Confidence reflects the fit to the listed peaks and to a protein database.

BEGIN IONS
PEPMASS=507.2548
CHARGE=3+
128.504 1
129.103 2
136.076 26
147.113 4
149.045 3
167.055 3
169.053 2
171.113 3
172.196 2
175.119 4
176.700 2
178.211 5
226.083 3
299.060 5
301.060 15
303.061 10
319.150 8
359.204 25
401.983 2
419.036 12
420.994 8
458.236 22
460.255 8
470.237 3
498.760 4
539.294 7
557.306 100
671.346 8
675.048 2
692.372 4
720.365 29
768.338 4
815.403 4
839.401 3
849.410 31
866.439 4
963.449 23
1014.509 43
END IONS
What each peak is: b5 = 557.306, b7 = 849.410, b6 = 720.365, imm. Y = 136.076, y3 = 359.204, b8 = 963.449, b4 = 458.236, y4 = 460.255, y6 = 671.346, b5-H2O = 539.294, y1 = 175.119, a6 = 692.372
Candidate sequences:
  VRSDVYENPTPSR (confidence 99%)
Mods: none | Elemental formula: C64H102N20O23 | Calculated mass: 1518.7427 Da | Error: -0.1 ppm | Share of listed intensity explained: 64% | Backbone bonds with an ion: 8 of 12 | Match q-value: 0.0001 | Precursor neutral mass: 1518.743 Da

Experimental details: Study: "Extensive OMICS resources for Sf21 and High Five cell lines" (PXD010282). Organisms in this study: Spodoptera frugiperda and Trichoplusia ni. Proteolysis was carried out with trypsin. Multiply charged fragments may be listed at their singly charged m/z, since the data were charge-deconvoluted.